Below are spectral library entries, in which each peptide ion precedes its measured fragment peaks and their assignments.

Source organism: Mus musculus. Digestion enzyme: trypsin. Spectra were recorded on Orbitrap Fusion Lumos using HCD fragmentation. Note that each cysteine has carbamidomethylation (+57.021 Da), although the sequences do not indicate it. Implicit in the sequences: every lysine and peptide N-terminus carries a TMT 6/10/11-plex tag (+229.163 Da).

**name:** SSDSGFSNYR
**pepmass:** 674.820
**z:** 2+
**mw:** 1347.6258
120.081 [8] <Imm-F>
136.076 [17] <Imm-Y>
158.092 [10] <y1-NH3>
175.119 [39] <y1>
178.306 [9]
188.159 [9]
202.082 [10] <SN internal>
206.092 [6]
226.082 [7]
230.170 [67] <whole tag>
244.092 [8]
248.180 [6]
250.118 [5]
255.097 [14]
289.207 [13] <a1>
317.202 [18] <b1>
321.155 [16] <y2-NH3>
338.182 [16] <y2>
376.239 [6] <a2>
376.275 [18]
387.150 [7]
404.234 [6] <b2>
418.172 [6]
435.197 [11] <y3-NH3>
447.276 [8]
447.312 [13]
452.225 [6] <y3>
474.183 [9]
476.177 [5]
505.204 [7]
518.350 [9]
519.261 [55] <b3>
606.292 [15] <b4>
615.401 [52]
635.318 [6] <a5>
659.814 [6]
663.314 [64] <b5>
665.813 [15] <precursor-H2O++>
686.437 [6]
687.443 [9]
743.345 [9] <y6>
773.470 [6]
774.476 [7]
782.387 [30] <a6>
810.381 [28] <b6>
812.368 [12] <y7-H2O>
830.378 [100] <y7>
869.418 [7] <a7>
879.402 [14] <b7-H2O>
897.413 [20] <b7>
945.404 [8] <y8>
983.462 [9] <a8>
993.447 [7] <b8-H2O>
1011.456 [30] <b8>
1032.437 [18] <y9>
1119.468 [20]
1146.527 [8]
1173.486 [9]
1174.491 [10]
1176.492 [12]
1190.505 [25]
1191.505 [55]
1191.653 [5]
1193.515 [58]
//
Conf.: confident, 99%

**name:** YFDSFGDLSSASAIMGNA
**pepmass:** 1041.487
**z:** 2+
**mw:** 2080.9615
120.081 [10] <Imm-F>
159.076 [5]
167.082 [3]
173.665 [3]
175.071 [4]
175.119 [6]
178.304 [6]
178.310 [18]
185.128 [4]
187.071 [7] <y2-NH3>
200.180 [3]
201.123 [7]
210.087 [3]
212.102 [5]
217.137 [5]
228.097 [12]
230.170 [37] <whole tag>
244.092 [7] <y3-NH3>
248.180 [4]
298.140 [6]
304.096 [10]
320.055 [4]
320.123 [7] <FGD internal>
328.114 [5]
365.238 [8] <a1>
392.161 [4] <y4>
393.232 [18] <b1>
407.155 [4] <DSFG internal>
420.839 [4]
422.716 [7]
436.713 [6]
447.222 [3]
508.297 [4]
522.738 [3]
531.333 [4]
540.301 [11] <b2>
572.322 [8]
655.328 [39] <b3>
691.887 [5]
715.455 [5]
724.350 [8] <b4-H2O>
742.360 [28] <b4>
743.363 [31]
861.433 [10] <a5>
871.411 [4] <b5-H2O>
889.429 [8] <b5>
890.432 [14]
895.326 [9]
946.451 [9] <b6>
947.455 [13]
964.483 [5]
1045.471 [4]
1061.476 [75] <b7>
1062.396 [6]
1062.480 [100]
1174.563 [8] <b8>
1175.563 [11] <b8 isotope>
1176.569 [13] <b8 2nd isotope>
1244.588 [7]
1262.594 [6]
1331.613 [4]
1388.388 [4]
1433.366 [6]
1675.903 [4]
//
Conf.: confident, 99%

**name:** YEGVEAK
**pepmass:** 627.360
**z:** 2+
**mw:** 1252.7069
121.952 [2]
122.064 [2]
173.149 [5]
175.119 [5]
175.156 [6]
178.308 [3]
186.153 [4]
188.160 [6]
229.167 [3]
229.186 [1]
230.170 [100] <whole tag>
230.176 [2]
244.129 [2]
248.181 [3]
313.243 [2]
345.197 [2]
365.238 [21] <a1>
376.275 [30] <y1>
393.233 [26] <b1>
402.220 [2]
420.220 [2]
447.312 [33] <y2>
494.281 [16] <a2>
522.276 [32] <b2>
527.329 [5]
528.276 [1]
549.799 [1]
551.301 [2] <a3>
558.344 [4] <y3-H2O>
561.354 [2]
576.355 [24] <y3>
577.327 [2]
579.297 [23] <b3>
595.335 [3]
595.815 [3]
618.354 [8] <precursor-H2O++>
650.370 [19] <a4>
662.404 [2]
675.424 [7] <y4>
678.365 [23] <b4>
706.371 [3]
720.376 [3]
732.444 [31] <y5>
779.413 [6] <a5>
807.408 [38] <b5>
843.478 [6] <y6-H2O>
848.436 [3]
850.451 [3] <a6>
861.487 [27] <y6>
878.442 [15] <b6>
895.470 [2]
896.456 [10]
941.462 [2]
943.484 [2]
1024.550 [18]
1066.562 [2]
1078.570 [3]
1079.571 [9]
1081.580 [6]
1095.589 [13]
1096.590 [38]
1097.588 [73]
1097.683 [1]
1098.596 [77]
//
Conf.: confident, 99%